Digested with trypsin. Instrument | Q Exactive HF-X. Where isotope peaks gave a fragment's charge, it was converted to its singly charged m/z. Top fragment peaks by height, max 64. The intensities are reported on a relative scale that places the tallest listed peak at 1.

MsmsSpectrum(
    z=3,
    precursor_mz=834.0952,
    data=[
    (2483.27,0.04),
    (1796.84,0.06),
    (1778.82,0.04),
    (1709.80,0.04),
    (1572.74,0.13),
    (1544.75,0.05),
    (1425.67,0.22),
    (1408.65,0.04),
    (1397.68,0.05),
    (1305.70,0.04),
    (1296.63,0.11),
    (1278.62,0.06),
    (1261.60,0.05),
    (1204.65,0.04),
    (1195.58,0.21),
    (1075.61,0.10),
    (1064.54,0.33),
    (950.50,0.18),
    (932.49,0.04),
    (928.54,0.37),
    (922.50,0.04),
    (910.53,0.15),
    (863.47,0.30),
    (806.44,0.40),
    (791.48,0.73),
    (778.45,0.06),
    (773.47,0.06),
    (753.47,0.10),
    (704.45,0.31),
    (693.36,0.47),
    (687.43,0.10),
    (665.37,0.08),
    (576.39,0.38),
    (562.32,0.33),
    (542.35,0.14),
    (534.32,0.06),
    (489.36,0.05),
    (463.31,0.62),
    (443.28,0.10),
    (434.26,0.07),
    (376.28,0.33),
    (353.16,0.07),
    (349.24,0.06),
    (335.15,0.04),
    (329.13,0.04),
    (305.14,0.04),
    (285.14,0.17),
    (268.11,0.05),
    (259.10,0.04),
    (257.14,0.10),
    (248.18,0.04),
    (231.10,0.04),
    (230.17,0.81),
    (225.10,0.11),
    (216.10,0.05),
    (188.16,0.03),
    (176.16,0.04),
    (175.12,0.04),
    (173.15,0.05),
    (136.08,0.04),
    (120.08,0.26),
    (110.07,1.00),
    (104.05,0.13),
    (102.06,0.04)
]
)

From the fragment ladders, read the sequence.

The precursor ion (m/z 834.0952, charge 3+) has a neutral mass of 2499.264 Da.

y ladder (C-terminus first), start = water + proton (19.018):
y1 376.28: +357.26 = K(+229.16)
y2 463.31: +87.03 = S
y3 576.39: +113.08 = L/I
y4 704.45: +128.06 = Q
y5 791.48: +87.03 = S
y6 928.54: +137.06 = H
y7 1075.61: +147.07 = F
y8 1204.65: +129.04 = E
y9 1305.70: +101.05 = T
Mass difference, last y ion to MH+: 1194.57 = a gap, not read here

For the b series, read from the N-terminus and start from a proton (1.007):
b2 434.26: +433.25 = a gap, perhaps F + G, after taking off the terminal +229.16
b3 562.32: +128.06 = Q
b4 693.36: +131.04 = M
b5 806.44: +113.08 = L/I
b6 863.47: +57.03 = G
b7 950.50: +87.03 = S
b8 1064.54: +114.04 = N
b9 1195.58: +131.04 = M
b10 1296.63: +101.05 = T
b11 1425.67: +129.04 = E
b12 1572.74: +147.07 = F
b13 1709.80: +137.06 = H
b14 1796.84: +87.04 = S

So far the sequence reads (433.25 Da)QMLGSNMTEFHSQLSK(tmt), with masses in place of the unread parts. Each L may be isoleucine.

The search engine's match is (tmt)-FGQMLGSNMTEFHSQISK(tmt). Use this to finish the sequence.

433.25 Da is (tmt)-FG, whose residues add up to 433.253.
Calculated mass 2499.266 Da; observed 2499.264 Da.

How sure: 99%
Fragment annotation: 110.07 = imm. H, 230.17 = intact tag, 791.48 = y5, 463.31 = y2, 693.36 = b4, 806.44 = b5, 576.39 = y3, 928.54 = y6, 1064.54 = b8, 562.32 = b3, 376.28 = y1, 704.45 = y4, 863.47 = b6, 120.08 = imm. F, 1425.67 = b11, 1195.58 = b9, 950.50 = b7, 285.14 = FH internal, 910.53 = y6-H2O, 1572.74 = b12, 104.05 = imm. M, 1296.63 = b10, 225.10 = HS internal, 257.14 = FH-CO internal, 1075.61 = y7, 687.43 = y4-NH3, 665.37 = a4, 434.26 = b2, 353.16 = HSQ internal, 349.24 = a1, 534.32 = a3, 773.47 = y5-H2O, 1796.84 = b14, 778.45 = a5, 1278.62 = b10-H2O, 1397.68 = a11, 216.10 = SQ internal, 1544.75 = a12, 922.50 = a7, 1305.70 = y9, 102.06 = imm. E, 1778.82 = b14-H2O, 1709.80 = b13, 932.49 = b7-H2O, 259.10 = GSN internal, 1408.65 = b11-NH3, 231.10 = TE internal, 1204.65 = y8, 335.15 = HSQ-H2O internal